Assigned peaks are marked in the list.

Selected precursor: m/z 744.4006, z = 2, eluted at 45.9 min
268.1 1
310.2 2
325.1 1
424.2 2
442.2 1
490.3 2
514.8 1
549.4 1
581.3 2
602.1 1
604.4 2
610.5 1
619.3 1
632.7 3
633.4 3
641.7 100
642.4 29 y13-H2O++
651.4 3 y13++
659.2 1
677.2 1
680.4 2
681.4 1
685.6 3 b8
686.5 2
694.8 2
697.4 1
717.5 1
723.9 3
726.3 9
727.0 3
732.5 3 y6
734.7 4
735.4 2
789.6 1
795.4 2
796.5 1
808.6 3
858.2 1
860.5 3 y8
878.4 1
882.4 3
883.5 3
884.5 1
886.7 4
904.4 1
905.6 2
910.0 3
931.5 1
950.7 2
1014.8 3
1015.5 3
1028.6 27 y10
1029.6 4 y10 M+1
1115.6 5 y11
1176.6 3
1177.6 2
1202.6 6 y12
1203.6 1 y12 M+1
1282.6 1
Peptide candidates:
  VSVSSPAGALELETK | 99%
Modified residues: none
Formula: C64H110N16O24
Monoisotopic mass: 1486.7879 Da
Mass error: -0.8 ppm
Matched intensity: 30%
Bonds covered: 7 of 14
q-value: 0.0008
Precursor neutral mass: 1486.787 Da
Order not shown by the fragments: V1-S2, P6-A7, L10-K15

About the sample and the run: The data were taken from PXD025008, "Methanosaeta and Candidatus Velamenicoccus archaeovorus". The sample: run type: fraction series; organism: Methanosaeta and Candidatus Velamenicoccus archaeovorus (enrichment culture); material: cells; medium: methanogenic medium with limonene as carbon source; extract: 10 000 S pellet (10kS cells); fraction: gel slice 02. Protease used: trypsin. Acquired on LTQ Orbitrap Velos with CID. Low-resolution MS/MS; allow 0.5 m/z on fragment masses.